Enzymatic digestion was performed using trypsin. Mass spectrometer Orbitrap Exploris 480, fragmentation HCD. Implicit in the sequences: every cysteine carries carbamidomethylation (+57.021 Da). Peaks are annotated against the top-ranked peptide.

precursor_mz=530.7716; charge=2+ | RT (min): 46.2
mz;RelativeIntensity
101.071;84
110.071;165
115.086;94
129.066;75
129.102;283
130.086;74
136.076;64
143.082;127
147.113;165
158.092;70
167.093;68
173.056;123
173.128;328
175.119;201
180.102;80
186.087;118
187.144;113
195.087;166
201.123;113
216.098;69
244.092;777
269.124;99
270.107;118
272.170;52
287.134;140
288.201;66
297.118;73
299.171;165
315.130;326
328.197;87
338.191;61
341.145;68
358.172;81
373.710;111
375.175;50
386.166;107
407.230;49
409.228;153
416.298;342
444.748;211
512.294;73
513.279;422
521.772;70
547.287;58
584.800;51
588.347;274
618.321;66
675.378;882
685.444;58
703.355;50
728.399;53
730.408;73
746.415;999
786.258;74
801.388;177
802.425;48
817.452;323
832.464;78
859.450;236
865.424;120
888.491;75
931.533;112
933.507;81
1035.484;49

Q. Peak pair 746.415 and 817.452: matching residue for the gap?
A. It works out to 71.037, which fits alanine (A) (residue mass 71.037).

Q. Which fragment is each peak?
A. y7 at 746.415, y6 at 675.378, b3 at 244.092, y3 at 416.298, b4 at 315.130, y8 at 817.452, y1-H2O at 129.102, y5 at 588.347, y9++ at 444.748, y1 at 147.113, y8++ at 409.228, a4 at 287.134, int(AA) at 143.082, b2 at 173.056, y7++ at 373.710, b5 at 386.166, int(AA-CO) at 115.086, a5 at 358.172, y9 at 888.491, y1-NH3 at 130.086, b4-H2O at 297.118, parent-H2O++ at 521.772, a3 at 216.098, y6++ at 338.191, y7-H2O at 728.399

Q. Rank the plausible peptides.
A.
1) GDAAASGDLRK (confident, 99%)

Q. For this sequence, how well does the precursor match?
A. With a calculated m/z of 530.7727, the error comes to -2.1 ppm.

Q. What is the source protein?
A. 30S ribosomal protein S1 (rpsA, Q1MN58, Rhizobium johnstonii), residues 448 to 458 (other genes whose proteins hold it: 2).